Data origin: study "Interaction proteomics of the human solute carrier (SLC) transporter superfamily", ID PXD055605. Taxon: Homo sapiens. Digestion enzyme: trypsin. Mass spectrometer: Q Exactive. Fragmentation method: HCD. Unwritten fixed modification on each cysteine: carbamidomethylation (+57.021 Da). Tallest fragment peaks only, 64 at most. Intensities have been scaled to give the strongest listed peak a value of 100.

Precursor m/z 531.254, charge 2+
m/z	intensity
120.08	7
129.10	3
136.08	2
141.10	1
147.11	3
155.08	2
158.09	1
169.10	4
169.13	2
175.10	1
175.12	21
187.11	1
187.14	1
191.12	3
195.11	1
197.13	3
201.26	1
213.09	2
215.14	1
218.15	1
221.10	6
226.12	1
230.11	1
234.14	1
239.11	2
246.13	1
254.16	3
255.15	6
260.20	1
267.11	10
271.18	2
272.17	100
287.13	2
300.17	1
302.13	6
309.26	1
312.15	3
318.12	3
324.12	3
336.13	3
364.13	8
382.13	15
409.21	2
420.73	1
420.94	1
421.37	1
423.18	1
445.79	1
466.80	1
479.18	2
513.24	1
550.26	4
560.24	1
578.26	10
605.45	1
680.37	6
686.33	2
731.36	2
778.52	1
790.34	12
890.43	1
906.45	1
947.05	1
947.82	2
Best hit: HT(fo)DPVPDPR - moderate, 70%; else (fo)-HTDPVPDPR - very low, 10%
Positional isomers that this scan does not fully resolve.
Precursor neutral mass: 1060.493 Da
Peak assignments, taking the likeliest candidate:
175.12 y1
272.17 y2
680.37 y6
267.11 b2
382.13 b3
479.18 b4
578.26 b5
790.34 b7
158.09 y1-NH3
254.16 y2-H2O
255.15 y2-NH3
364.13 b3-H2O
239.11 a2
550.26 a5
169.13 internal PV-CO
197.13 internal PV
213.09 internal DP
312.15 internal DPV
409.21 internal DPVP